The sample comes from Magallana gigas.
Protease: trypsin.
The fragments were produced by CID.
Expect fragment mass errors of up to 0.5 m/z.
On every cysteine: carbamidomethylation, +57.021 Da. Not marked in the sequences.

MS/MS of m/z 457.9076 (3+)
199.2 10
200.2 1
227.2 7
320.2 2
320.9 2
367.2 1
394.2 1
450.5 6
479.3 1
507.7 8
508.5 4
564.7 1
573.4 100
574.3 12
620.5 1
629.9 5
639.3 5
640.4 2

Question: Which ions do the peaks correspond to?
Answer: 639.3: y(6) | 450.5: y(8)++ | 507.7: y(9)++ | 573.4: y(10)++ | 629.9: y(11)++ | 227.2: b(2) | 199.2: a(2) | 640.4: y(6) isotope

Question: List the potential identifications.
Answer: LIMDFIPNHSGK (firm, 99%)

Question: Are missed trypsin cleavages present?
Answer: None were missed.

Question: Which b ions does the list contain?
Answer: b2.

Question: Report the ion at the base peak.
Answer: The ion y(10)++ accounts for m/z 573.4: the last 10 residues (MDFIPNHSGK), charge 2+.

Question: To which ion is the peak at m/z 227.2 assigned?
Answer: m/z 227.2, ion b(2), the first 2 residues (LI), charge 1+.